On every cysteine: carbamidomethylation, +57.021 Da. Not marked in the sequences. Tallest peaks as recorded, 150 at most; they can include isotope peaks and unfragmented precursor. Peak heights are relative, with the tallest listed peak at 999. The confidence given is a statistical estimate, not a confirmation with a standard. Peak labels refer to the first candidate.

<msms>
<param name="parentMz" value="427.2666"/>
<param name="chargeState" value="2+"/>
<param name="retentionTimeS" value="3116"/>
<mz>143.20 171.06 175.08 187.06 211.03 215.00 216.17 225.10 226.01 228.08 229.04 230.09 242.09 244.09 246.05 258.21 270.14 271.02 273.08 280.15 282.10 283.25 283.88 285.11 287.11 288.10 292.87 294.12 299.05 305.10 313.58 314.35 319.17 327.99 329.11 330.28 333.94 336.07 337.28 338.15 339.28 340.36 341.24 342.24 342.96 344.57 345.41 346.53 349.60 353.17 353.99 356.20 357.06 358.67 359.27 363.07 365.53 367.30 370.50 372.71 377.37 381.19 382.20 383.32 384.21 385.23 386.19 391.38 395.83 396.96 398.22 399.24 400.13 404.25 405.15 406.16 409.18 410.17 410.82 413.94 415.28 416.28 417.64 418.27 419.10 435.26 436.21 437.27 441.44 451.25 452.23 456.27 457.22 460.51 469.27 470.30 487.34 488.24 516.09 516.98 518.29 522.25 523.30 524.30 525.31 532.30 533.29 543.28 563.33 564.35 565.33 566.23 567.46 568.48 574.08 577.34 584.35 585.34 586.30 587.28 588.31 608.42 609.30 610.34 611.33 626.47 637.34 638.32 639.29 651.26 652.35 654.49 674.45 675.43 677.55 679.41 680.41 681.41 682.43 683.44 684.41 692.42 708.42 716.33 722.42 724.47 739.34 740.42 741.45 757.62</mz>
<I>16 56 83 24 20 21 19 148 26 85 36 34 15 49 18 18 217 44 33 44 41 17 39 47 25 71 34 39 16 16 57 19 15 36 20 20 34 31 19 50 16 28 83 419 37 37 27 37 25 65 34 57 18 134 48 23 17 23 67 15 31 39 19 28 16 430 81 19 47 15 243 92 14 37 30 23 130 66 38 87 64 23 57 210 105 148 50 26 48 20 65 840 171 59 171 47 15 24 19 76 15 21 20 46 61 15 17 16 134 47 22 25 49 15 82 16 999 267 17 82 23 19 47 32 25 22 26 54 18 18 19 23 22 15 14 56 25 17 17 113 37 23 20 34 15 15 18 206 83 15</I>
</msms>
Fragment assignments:
b2 171.06
y1 175.08
b3 270.14
y2 288.10
y6 2+ 342.24
b4-NH3 381.19
y3 385.23
y3 M+1 386.19
b4 398.22
b4 M+1 399.24
precursor-H2O 2+ 418.27
b5-NH3 452.23
y4 456.27
y4 M+1 457.22
b5 469.27
b5 M+1 470.30
y5 584.35
y5 M+1 585.34
b7 679.41
b7 M+1 680.41
y6 683.44
y6 M+1 684.41
y7 740.42
y7 M+1 741.45
Proposed sequence: LGVQAPIR, very high
Modifications: none | Monoisotopic mass: 852.5181 Da | From protein: Phosphate propanoyltransferase (HNR31_001022, A0A7V9Z584) | Residues: 81-88 | Species: Thermaerobacillus caldiproteolyticus | Residues whose order the peaks leave open: none

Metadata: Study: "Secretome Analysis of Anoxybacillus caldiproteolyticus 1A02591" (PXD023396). This sample is of Thermaerobacillus caldiproteolyticus origin. Cleaved with trypsin. Acquisition: CID on LTQ Orbitrap Elite. Fragment m/z values are accurate only to about 0.5.